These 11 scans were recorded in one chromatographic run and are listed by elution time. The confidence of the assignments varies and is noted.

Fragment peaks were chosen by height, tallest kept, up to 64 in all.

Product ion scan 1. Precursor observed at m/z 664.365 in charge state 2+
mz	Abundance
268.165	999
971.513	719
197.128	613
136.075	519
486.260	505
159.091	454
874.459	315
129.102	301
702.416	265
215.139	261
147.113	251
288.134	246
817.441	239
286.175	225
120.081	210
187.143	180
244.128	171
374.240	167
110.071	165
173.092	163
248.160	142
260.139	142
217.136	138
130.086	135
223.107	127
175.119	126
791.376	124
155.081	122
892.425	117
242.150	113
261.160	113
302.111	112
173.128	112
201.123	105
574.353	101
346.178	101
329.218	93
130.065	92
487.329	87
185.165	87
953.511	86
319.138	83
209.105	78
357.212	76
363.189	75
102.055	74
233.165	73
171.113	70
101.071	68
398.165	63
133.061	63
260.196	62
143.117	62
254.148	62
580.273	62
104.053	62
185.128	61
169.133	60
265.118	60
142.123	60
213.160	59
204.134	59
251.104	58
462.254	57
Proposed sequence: LTAAPGN(+0.98)GASIGGLK (99%)
Chemical formula: C57H98N16O20; Share of listed intensity explained: 60%
Assigned peaks: 147.113 [y1] | 260.196 [y2] | 374.240 [y4] | 487.329 [y5] | 574.353 [y6] | 702.416 [y8] | 817.441 [y9] | 874.459 [y10] | 971.513 [y11] | 486.260 [y11++] | 215.139 [b2] | 286.175 [b3] | 357.212 [b4] | 129.102 [y1-H2O] | 130.086 [y1-NH3] | 953.511 [y11-H2O] | 197.128 [b2-H2O] | 268.165 [b3-H2O] | 187.143 [a2] | 329.218 [a4] | 143.117 [int IG-CO] | 155.081 [int PG] | 171.113 [int IG] | 173.092 [int TA] | 173.128 [int SI-CO] | 201.123 [int SI] | 244.128 [int TAA] | 398.165 [int PGN(+0.98)GA]

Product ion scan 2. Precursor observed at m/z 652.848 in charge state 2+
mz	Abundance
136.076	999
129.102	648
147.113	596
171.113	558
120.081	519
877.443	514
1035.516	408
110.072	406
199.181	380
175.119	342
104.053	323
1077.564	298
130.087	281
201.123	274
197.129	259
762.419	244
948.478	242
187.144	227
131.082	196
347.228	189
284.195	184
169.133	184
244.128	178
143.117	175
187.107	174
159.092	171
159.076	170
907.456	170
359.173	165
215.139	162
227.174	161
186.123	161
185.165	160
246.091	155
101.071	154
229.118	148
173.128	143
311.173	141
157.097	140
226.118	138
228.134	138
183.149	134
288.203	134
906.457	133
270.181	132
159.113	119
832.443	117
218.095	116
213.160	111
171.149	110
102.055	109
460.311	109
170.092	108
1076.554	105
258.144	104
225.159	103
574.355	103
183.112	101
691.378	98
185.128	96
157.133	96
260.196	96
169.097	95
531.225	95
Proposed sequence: LGVSAN(+0.98)GMNLSIK (99%)
Chemical formula: C55H97N15O19S; Share of listed intensity explained: 38%
Assigned peaks: 147.113 [y1] | 260.196 [y2] | 347.228 [y3] | 460.311 [y4] | 574.355 [y5] | 762.419 [y7] | 877.443 [y8] | 948.478 [y9] | 1035.516 [y10] | 171.113 [b2] | 270.181 [b3] | 129.102 [y1-H2O] | 130.087 [y1-NH3] | 143.117 [a2] | 226.118 [int GVS-H2O] | 244.128 [int GVS] | 258.144 [int VSA] | 359.173 [int MNL] | 104.053 [immonium M]

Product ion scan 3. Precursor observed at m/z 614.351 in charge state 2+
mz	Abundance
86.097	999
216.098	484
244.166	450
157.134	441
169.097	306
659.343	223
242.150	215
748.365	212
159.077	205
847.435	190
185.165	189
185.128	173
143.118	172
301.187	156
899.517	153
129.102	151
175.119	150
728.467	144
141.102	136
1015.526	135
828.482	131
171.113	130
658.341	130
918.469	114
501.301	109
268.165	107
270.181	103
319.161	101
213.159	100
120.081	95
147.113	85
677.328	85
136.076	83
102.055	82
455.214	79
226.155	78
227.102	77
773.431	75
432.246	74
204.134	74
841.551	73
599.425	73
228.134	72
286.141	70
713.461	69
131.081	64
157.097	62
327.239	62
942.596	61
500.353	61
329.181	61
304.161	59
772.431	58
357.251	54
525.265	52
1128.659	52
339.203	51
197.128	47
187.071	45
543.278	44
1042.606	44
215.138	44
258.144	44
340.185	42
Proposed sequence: unknown

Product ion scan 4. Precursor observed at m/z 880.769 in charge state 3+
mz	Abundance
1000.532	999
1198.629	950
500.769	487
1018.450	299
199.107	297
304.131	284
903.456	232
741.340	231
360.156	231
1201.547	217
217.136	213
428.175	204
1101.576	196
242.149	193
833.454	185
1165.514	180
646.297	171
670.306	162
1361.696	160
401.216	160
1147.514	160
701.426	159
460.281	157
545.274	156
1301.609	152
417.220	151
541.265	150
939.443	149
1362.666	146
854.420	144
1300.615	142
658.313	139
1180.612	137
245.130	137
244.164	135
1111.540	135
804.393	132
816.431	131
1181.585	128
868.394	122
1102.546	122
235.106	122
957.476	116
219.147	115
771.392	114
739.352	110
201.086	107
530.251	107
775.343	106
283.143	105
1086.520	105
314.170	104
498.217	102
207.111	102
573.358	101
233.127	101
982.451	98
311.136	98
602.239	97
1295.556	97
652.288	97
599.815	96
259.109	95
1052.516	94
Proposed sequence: TAMLQTGEADFIYPTPSDQIEAIK at M+1 (99%)
Chemical formula: C117H183N27O40S; Share of listed intensity explained: 58%
Assigned peaks: 460.281 [y4] | 573.358 [y5] | 701.426 [y6] | 816.431 [y7] | 1000.532 [y9] | 500.769 [y9++] | 1101.576 [y10] | 1198.629 [y11] | 599.815 [y11++] | 1361.696 [y12] | 304.131 [b3] | 417.220 [b4] | 545.274 [b5] | 1018.450 [b10] | 1165.514 [b11] | 1180.612 [y11-H2O] | 1181.585 [y11-NH3] | 1147.514 [b11-H2O] | 199.107 [int PT] | 201.086 [int EA] | 217.136 [int ML-CO] | 242.149 [int LQ] | 245.130 [int ML] | 314.170 [int IEA] | 428.175 [int PSDQ] | 498.217 [int PTPSD] | 541.265 [int PSDQI] | 670.306 [int PSDQIE]

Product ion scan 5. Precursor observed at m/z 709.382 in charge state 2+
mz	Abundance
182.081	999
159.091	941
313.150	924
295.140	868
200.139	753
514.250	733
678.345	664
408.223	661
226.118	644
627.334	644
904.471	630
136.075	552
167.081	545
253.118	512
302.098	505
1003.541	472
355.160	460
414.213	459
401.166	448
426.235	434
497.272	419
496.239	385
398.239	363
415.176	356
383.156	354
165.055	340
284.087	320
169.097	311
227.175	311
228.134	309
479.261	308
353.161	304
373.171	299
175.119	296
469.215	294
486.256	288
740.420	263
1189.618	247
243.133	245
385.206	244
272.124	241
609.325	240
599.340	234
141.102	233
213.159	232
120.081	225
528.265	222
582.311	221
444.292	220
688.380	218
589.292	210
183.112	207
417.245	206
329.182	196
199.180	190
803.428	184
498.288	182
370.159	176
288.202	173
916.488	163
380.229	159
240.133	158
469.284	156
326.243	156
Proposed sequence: NLWVTTIGDELR at M+1 (99%)
Chemical formula: C63H101N17O20; Share of listed intensity explained: 24%
Assigned peaks: 175.119 [y1] | 288.202 [y2] | 417.245 [y3] | 589.292 [y5] | 803.428 [y7] | 904.471 [y8] | 1003.541 [y9] | 1189.618 [y10] | 228.134 [b2] | 414.213 [b3] | 200.139 [a2] | 284.087 [int GDE-H2O] | 302.098 [int GDE] | 159.091 [immonium W]

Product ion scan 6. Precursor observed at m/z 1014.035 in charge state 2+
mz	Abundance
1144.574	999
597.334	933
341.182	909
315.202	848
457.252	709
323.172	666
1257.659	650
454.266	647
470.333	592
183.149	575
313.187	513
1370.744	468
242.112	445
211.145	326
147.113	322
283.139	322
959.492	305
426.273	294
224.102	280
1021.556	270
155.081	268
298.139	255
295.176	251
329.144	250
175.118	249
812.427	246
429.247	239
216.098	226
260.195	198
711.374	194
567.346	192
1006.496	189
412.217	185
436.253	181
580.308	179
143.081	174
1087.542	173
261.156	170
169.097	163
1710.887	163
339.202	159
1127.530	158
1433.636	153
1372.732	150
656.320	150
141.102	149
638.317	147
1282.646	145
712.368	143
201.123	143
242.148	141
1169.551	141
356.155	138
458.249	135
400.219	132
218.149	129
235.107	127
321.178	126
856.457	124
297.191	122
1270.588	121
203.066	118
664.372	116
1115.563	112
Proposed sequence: DSIPGSVILGQFTNPANPAK at M+1 (99%)
Chemical formula: C90H144N24O29; Share of listed intensity explained: 54%
Assigned peaks: 147.113 [y1] | 218.149 [y2] | 315.202 [y3] | 429.247 [y4] | 597.334 [y6] | 711.374 [y7] | 812.427 [y8] | 959.492 [y9] | 1087.542 [y10] | 1144.574 [y11] | 1257.659 [y12] | 1370.744 [y13] | 1710.887 [y17] | 203.066 [b2] | 656.320 [b7] | 201.123 [y2-NH3] | 297.191 [y3-H2O] | 412.217 [y4-NH3] | 580.308 [y6-NH3] | 1127.530 [y11-NH3] | 298.139 [b3-H2O] | 638.317 [b7-H2O] | 224.102 [int PGS-H2O] | 242.112 [int PGS] | 283.139 [int NPA] | 341.182 [int PGSV] | 454.266 [int PGSVI] | 567.346 [int PGSVIL]

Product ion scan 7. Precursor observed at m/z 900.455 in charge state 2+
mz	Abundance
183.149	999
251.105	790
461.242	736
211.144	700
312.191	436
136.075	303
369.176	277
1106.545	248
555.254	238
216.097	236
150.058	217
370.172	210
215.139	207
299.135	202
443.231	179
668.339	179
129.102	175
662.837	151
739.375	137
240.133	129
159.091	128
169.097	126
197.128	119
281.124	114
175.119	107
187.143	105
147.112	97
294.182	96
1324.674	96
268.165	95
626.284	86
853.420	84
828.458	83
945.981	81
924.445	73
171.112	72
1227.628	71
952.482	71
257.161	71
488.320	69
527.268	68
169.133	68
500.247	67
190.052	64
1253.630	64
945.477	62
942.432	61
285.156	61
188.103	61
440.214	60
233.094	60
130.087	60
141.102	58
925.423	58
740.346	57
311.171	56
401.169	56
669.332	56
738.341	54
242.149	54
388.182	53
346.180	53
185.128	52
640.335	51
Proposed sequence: NTTAPAAEWIAGGVPITM (90%)
Chemical formula: C80H126N20O25S; Share of listed intensity explained: 46%; Peptide ends: one end was not made by the enzyme
Assigned peaks: 150.058 [y1] | 251.105 [y2] | 461.242 [y4] | 216.097 [b2] | 388.182 [b4] | 942.432 [b9] | 233.094 [y2-H2O] | 346.180 [y3-H2O] | 443.231 [y4-H2O] | 299.135 [b3-H2O] | 370.172 [b4-H2O] | 738.341 [b8-H2O] | 188.103 [a2] | 240.133 [int APA] | 242.149 [int IAG] | 285.156 [int AGGV] | 294.182 [int PIT-H2O] | 311.171 [int APAA] | 312.191 [int PIT] | 369.176 [int PAAE] | 500.247 [int AEWI] | 555.254 [int PAAEW] | 668.339 [int PAAEWI] | 159.091 [immonium W]

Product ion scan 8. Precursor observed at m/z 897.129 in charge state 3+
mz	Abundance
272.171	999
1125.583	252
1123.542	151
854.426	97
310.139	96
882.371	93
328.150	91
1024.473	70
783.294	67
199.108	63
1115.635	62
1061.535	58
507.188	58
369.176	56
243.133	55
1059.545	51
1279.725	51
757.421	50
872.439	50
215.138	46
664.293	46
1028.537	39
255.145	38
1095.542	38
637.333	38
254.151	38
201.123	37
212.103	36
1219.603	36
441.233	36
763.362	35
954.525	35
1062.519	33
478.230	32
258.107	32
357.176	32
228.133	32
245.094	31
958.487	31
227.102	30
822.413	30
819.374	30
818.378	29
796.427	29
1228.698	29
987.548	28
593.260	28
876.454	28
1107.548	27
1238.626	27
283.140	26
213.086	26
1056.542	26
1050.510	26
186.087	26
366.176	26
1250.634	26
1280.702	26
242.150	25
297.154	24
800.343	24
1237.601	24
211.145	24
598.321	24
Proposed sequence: KIPM(+15.99)FDFEVPTELPGVDSGILDPR at M+1 (85%) / KIP(+15.99)MFDFEVPTELPGVDSGILDPR at M+1 (5%)
Localization is not certain.
Chemical formula: C122H190N28O38S; Share of listed intensity explained: 67%
Assigned peaks, taking the likeliest candidate: 272.171 [y2] | 757.421 [y7] | 872.439 [y8] | 1028.537 [y10] | 1125.583 [y11] | 1024.473 [b8] | 1123.542 [b9] | 255.145 [y2-NH3] | 854.426 [y8-H2O] | 366.176 [b6-NH3++] | 1059.545 [b9-CH4SO] | 822.413 [b14-NH3++] | 1095.542 [a9] | 199.108 [int PT] | 211.145 [int IP] | 213.086 [int DP] | 215.138 [int EL-CO] | 243.133 [int EL] | 245.094 [int PM(+15.99)] | 254.151 [int PGV] | 310.139 [int PTE-H2O] | 328.150 [int PTE] | 369.176 [int PGVD] | 441.233 [int PTEL] | 507.188 [int PM(+15.99)FD] | 783.294 [int PM(+15.99)FDFE]

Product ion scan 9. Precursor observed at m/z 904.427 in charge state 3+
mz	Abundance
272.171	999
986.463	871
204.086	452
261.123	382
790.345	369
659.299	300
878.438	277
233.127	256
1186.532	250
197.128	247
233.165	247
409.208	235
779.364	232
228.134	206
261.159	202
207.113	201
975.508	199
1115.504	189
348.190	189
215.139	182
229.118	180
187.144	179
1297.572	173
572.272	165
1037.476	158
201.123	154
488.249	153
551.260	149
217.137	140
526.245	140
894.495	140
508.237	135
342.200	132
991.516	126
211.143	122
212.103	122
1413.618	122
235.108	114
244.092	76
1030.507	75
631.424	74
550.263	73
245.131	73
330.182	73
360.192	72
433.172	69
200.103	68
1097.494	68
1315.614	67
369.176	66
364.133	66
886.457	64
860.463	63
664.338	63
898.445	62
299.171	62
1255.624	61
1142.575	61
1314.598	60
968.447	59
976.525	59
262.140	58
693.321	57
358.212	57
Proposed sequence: LFSMVDIC(+57.02)APYVQAEPVMSYFDK at M+1 (99%)
Chemical formula: C124H184N26O36S3; Share of listed intensity explained: 38%
Assigned peaks: 262.140 [y2] | 409.208 [y3] | 572.272 [y4] | 659.299 [y5] | 790.345 [y6] | 986.463 [y8] | 1115.504 [y9] | 1186.532 [y10] | 1314.598 [y11] | 261.159 [b2] | 348.190 [b3] | 693.321 [b6] | 1037.476 [b9] | 1297.572 [b11] | 968.447 [y8-H2O] | 1097.494 [y9-H2O] | 330.182 [b3-H2O] | 233.165 [a2] | 299.171 [int VQA] | 360.192 [int PYV] | 433.172 [int SMVD] | 488.249 [int PYVQ]

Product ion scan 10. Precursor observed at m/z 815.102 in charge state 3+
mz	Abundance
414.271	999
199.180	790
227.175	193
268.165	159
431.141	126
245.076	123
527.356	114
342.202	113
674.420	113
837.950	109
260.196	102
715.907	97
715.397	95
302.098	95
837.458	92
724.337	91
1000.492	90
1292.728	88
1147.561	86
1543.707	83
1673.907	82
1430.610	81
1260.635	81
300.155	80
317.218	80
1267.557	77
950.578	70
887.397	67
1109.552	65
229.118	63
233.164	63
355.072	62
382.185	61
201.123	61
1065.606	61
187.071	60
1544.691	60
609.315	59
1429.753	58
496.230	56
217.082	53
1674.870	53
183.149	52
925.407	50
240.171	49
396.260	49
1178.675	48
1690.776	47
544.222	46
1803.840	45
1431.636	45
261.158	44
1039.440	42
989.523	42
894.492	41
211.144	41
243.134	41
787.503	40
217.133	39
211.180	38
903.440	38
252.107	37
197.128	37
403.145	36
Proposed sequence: IIDEGELPFHNLDYIFLPGIK (99%)
Chemical formula: C117H175N25O32; Share of listed intensity explained: 73%; Peptide ends: one end was not made by the enzyme
Assigned peaks: 260.196 [y2] | 317.218 [y3] | 414.271 [y4] | 527.356 [y5] | 674.420 [y6] | 787.503 [y7] | 950.578 [y8] | 1065.606 [y9] | 1178.675 [y10] | 1292.728 [y11] | 715.397 [y12++] | 1673.907 [y14] | 837.458 [y14++] | 227.175 [b2] | 342.202 [b3] | 396.260 [y4-H2O] | 199.180 [a2] | 183.149 [int LP-CO] | 187.071 [int EG] | 201.123 [int ID-CO] | 211.144 [int LP] | 217.082 [int DE-CO] | 229.118 [int ID] | 233.164 [int IF-CO] | 243.134 [int EL] | 245.076 [int DE] | 252.107 [int HN] | 261.158 [int IF] | 268.165 [int LPG] | 300.155 [int GEL] | 302.098 [int DEG] | 382.185 [int PFH] | 431.141 [int DEGE] | 496.230 [int PFHN] | 609.315 [int PFHNL] | 724.337 [int PFHNLD]

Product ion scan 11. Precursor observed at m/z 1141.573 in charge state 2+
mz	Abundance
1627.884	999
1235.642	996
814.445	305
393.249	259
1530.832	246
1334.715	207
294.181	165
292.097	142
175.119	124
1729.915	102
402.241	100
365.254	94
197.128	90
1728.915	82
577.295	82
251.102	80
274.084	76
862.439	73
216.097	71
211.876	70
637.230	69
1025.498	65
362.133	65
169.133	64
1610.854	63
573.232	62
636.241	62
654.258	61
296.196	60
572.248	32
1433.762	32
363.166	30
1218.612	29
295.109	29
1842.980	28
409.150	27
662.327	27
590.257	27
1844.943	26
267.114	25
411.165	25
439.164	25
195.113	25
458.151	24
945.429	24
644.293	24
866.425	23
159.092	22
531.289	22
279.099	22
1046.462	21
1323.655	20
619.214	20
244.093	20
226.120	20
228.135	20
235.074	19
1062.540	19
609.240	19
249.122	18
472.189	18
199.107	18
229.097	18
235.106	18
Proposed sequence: GSM(+15.99)FNTPPVVPIYSLMENLR at M+1 (99%)
Chemical formula: C102H161N25O30S2; Share of listed intensity explained: 87%
Assigned peaks: 175.119 [y1] | 402.241 [y3] | 531.289 [y4] | 662.327 [y5] | 862.439 [y7] | 1025.498 [y8] | 1235.642 [y10] | 1334.715 [y11] | 1433.762 [y12] | 1530.832 [y13] | 1627.884 [y14] | 814.445 [y14++] | 1728.915 [y15] | 1842.980 [y16] | 292.097 [b3] | 439.164 [b4] | 654.258 [b6] | 1218.612 [y10-NH3] | 1610.854 [y14-NH3] | 274.084 [b3-H2O] | 590.257 [b6-CH4SO] | 636.241 [b6-H2O] | 637.230 [b6-NH3] | 411.165 [a4] | 169.133 [int PV-CO] | 195.113 [int PP] | 197.128 [int PV] | 199.107 [int TP] | 216.097 [int NT] | 228.135 [int NL] | 235.074 [int SM(+15.99)] | 244.093 [int EN] | 251.102 [int YS] | 267.114 [int M(+15.99)F-CO] | 294.181 [int PPV] | 295.109 [int M(+15.99)F] | 296.196 [int PVV] | 363.166 [int FNT] | 393.249 [int PPVV] | 409.150 [int M(+15.99)FN] | 1729.915 [y15 13C]

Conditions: Multi-omics study (metagenomics, metatranscriptomics, metabolomics and metaproteomics) of fecal microbiomes from people with Parkinson's disease, people with idiopathic REM sleep behaviour disorder (a prodrome of Parkinson's disease) and healthy controls. These runs are label-free metaproteomics of stool samples, aimed at functional differences of the gut microbiome between the groups. Conditions of this sample: organism: human gut metagenome; material: feces. Proteins were cut into peptides with trypsin. Acquired on Q Exactive HF.